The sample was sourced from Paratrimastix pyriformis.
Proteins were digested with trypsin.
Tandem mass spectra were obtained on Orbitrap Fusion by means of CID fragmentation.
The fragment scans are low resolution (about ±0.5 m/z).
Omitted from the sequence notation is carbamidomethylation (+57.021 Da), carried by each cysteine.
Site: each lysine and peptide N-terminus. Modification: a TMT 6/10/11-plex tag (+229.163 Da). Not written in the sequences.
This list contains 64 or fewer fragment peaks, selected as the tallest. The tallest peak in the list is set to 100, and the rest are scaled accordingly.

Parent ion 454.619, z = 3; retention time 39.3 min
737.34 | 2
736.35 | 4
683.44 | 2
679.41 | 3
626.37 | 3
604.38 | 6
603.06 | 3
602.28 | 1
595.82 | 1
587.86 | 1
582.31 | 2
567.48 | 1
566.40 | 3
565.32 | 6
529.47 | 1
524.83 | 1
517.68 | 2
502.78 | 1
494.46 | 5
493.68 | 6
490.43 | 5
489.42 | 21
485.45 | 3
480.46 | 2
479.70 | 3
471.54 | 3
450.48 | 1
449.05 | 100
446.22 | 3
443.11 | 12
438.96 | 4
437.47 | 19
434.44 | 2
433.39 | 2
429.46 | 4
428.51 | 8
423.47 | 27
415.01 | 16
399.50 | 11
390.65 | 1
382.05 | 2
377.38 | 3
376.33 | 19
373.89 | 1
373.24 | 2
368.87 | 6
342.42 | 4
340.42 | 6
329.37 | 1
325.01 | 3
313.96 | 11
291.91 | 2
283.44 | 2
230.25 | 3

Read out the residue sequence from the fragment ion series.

With m/z 454.619 and charge 3+, the precursor has a neutral mass of 1360.835 Da.

From the C-terminus, the y series, with water plus one proton (19.018) as its origin:
y1 376.33: +357.31 = K(+229.16)
y2 489.42: +113.09 = L/I
y3 626.37: +136.95 = H
y4 683.44: +57.07 = G
What remains between the final y ion and the whole peptide (MH+)? 678.40 = a gap, not read here

b fragments, read from the N-terminus, starting with one proton (1.007):
b ion 565.32: +564.31 = a gap, not read here
b ion 679.41: +114.09 = N
b ion 736.35: +56.94 = G
Last b ion to MH+ minus water: 607.48 = a gap, not read here

Putting the steps together: <564.31>NGHLK. This is not a full sequence. I and L are not distinguished.

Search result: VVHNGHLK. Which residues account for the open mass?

564.31: [+229.1629]-VVH, 564.359 by calculation
The whole peptide comes to 1360.834 Da, against 1360.835 measured.

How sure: 99%
Fragment matches:
376.33 → y1
489.42 → y2
626.37 → y3
313.96 → y3²⁺
683.44 → y4
342.42 → y4²⁺
399.50 → y5²⁺
565.32 → b3
679.41 → b4
340.42 → b4²⁺
736.35 → b5
368.87 → b5²⁺
437.47 → b6²⁺
449.05 → precursor-H2O³⁺
377.38 → y1 isotope
490.43 → y2 isotope
566.40 → b3 isotope
737.34 → b5 isotope